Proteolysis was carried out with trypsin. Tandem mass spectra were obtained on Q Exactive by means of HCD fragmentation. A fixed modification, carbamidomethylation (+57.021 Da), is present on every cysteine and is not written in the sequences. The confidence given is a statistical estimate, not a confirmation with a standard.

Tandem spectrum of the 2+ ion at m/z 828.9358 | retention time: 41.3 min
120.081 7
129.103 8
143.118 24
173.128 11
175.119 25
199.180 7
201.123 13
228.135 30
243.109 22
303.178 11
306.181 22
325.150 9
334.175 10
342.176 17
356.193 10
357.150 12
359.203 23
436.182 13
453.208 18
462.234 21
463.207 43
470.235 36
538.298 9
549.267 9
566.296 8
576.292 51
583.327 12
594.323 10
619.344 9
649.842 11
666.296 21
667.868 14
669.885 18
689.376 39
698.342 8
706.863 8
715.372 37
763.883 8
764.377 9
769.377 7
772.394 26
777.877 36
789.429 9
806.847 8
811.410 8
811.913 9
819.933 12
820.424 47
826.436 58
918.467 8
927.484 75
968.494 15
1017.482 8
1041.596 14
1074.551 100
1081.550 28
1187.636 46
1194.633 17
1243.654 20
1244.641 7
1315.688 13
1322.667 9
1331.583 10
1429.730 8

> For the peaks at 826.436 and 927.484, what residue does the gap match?
Gap of 101.048 observed, consistent with residue mass 101.048 for threonine (T).

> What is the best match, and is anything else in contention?
LNNQLFTHIICQR
Probability: 99%

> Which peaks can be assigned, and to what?
175.119	y1
303.178	y2
463.207	y3
576.292	y4
689.376	y5
826.436	y6
927.484	y7
1074.551	y8
1187.636	y9
594.323	y9++
1315.688	y10
1429.730	y11
715.372	y11++
772.394	y12++
228.135	b2
342.176	b3
470.235	b4
968.494	b8
649.842	y10-NH3++
706.863	y11-NH3++
763.883	y12-NH3++
325.150	b3-NH3
453.208	b4-NH3
566.296	b5-NH3
819.933	prec-H2O++
820.424	prec-NH3++
243.109	int(NQ)
356.193	int(NQL)
357.150	int(NNQ)
120.081	immonium F

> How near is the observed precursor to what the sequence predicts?
The m/z calculates to 828.9356, so the error is +0.3 ppm.

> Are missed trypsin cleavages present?
No missed cleavages.

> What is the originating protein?
SCP domain-containing protein (PSYICH_LOCUS13419, A0A9P0D3R2), residues 32 to 44.

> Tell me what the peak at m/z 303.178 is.
The signal at m/z 303.178 corresponds to y2, namely the last 2 residues (QR), charge 1+.